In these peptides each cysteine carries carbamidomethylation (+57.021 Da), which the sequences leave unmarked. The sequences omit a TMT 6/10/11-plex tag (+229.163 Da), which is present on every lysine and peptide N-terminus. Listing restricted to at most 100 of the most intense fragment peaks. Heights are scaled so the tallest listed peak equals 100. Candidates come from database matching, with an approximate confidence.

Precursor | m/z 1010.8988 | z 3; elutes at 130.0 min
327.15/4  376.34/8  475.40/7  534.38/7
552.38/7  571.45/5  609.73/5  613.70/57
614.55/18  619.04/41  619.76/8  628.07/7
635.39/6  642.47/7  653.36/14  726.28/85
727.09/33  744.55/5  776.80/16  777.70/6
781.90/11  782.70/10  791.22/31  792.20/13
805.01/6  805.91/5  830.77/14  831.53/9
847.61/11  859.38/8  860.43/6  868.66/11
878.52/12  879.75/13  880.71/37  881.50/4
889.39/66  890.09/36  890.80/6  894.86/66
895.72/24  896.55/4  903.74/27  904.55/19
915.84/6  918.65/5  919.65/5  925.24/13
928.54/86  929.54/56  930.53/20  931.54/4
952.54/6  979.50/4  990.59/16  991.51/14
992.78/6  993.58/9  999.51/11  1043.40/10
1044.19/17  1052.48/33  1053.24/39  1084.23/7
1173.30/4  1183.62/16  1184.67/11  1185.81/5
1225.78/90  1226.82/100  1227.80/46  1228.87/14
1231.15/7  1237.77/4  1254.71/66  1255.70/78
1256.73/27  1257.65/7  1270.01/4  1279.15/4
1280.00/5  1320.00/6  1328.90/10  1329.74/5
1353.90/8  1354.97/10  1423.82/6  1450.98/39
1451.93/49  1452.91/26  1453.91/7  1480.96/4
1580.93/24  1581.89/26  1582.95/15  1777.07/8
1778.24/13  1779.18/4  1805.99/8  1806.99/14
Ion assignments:
376.34,y1+
475.40,y2+
613.70,y10++
726.28,y13++
781.90,b17-H2O++
791.22,b17++
805.01,y15++
847.61,y6+
889.39,y17++
903.74,b20++
918.65,y7+
928.54,b9+
929.54,b9+ iso1
1052.48,y21++
1183.62,b12+
1184.67,b12+ iso1
1225.78,y10+
1237.77,b13-NH3+
1254.71,b13+
1353.90,y12+
1450.98,y13+
1580.93,b17+
1581.89,b17+ iso1
1777.07,y17+
1805.99,b20+
Proposed peptide: GAAAAATGQPGTAPAGTPGAPPLAGMAIVK [highly likely, 90%]
Modified residues: only the fixed ones
Elemental formula: C128[13C]8H226N34[15N]2O39S
Precursor error: +0.3 ppm
Organism: Homo sapiens
Measured neutral mass: 3029.675 Da
Order not fixed by the main ion series: G1-Q9, P10-T12, P14-A15, G16-T17, G19-A20, P21-L23, G25-I28

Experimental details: The sample was sourced from Homo sapiens. Enzyme used for proteolysis: trypsin. Acquisition details: instrument Orbitrap Fusion, fragmentation CID. Fragment tolerance: 0.5 m/z.